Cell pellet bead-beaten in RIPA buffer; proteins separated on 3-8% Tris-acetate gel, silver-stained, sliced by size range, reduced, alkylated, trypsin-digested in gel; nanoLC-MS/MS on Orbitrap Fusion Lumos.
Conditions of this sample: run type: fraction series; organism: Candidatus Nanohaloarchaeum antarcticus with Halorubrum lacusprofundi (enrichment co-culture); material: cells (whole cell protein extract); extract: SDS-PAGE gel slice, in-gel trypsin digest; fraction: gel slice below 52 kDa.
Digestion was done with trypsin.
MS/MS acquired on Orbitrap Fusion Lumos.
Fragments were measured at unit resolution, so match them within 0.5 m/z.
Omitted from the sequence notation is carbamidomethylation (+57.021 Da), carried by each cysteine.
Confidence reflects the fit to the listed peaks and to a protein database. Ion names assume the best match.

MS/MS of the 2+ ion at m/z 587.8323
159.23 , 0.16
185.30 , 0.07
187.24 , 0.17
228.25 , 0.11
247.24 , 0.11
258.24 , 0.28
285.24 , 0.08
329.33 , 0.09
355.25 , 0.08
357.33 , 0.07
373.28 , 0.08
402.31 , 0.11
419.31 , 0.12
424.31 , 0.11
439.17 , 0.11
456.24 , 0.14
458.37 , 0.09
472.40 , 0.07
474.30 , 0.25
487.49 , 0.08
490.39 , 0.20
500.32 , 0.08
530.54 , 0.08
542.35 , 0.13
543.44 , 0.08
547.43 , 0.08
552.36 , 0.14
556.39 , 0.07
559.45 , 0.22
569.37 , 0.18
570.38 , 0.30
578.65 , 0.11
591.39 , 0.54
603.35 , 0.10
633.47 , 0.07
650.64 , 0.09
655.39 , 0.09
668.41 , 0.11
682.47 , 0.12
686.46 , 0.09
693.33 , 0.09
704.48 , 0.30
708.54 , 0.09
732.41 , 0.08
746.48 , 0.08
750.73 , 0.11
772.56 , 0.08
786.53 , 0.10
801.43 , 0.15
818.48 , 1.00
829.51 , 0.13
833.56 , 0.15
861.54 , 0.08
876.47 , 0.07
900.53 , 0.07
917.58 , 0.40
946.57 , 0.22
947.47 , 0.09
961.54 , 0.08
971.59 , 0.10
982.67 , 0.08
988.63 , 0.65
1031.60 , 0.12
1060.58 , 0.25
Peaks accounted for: 419.31 y3 +PFR, 490.39 y4 +A, 591.39 y5 +T, 704.48 y6 +L, 818.48 y7 +N, 917.58 y8 +V, 988.63 y9 +A, 187.24 b2 +SV, 258.24 b3 +A, 357.33 b4 +V, 402.31 y3-NH3, 472.40 y4-H2O, 686.46 y6-H2O, 900.53 y8-NH3, 971.59 y9-NH3, 668.41 b7-NH3, 982.67 b10-H2O, 159.23 a2, 329.33 a4, 556.39 a6
Peptide: SVAVNLTAPFR - 0.99
Modified residues: none; Monoisotopic mass: 1173.6506 Da; Precursor error: -0.5 ppm; Bond coverage: 7 of 10; Precursor neutral mass: 1173.650 Da